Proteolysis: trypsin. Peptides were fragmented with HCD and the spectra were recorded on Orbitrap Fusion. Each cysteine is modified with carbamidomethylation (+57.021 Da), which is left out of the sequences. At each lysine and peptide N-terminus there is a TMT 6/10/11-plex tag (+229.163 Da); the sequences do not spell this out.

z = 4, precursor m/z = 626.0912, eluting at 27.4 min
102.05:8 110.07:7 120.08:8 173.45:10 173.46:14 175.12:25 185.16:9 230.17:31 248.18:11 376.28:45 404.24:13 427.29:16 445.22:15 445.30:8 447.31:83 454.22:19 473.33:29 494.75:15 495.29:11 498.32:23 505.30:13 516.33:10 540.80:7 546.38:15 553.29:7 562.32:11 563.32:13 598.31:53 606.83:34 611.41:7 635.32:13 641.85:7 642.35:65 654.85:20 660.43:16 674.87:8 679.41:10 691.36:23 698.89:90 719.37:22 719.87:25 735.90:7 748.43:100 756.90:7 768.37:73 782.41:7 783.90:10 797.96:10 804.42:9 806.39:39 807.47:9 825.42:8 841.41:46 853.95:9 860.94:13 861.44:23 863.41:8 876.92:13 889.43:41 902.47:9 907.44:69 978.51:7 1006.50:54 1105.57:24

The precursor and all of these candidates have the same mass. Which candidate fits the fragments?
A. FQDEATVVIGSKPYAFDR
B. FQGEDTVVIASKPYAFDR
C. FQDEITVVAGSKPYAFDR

Answer: B, FQGEDTVVIASKPYAFDR. The counts of b and y ions that match are 5 for A, 15 for B and 5 for C.

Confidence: 99%
Fragment assignments: 102.05: imm E, 120.08: imm F, 175.12: y1, 230.17: whole tag, 427.29: internal SK-18, 445.30: internal SK, 498.32: internal ASK-18, 505.30: b2, 516.33: internal ASK, 562.32: b3, 563.32: y7^2, 606.83: y8^2, 642.35: y9^2, 691.36: b4, 698.89: y10^2, 748.43: y11^2, 768.37: y6, 797.96: y12^2, 806.39: b5, 889.43: b6-18, 907.44: b6, 978.51: a7, 1006.50: b7, 1105.57: b8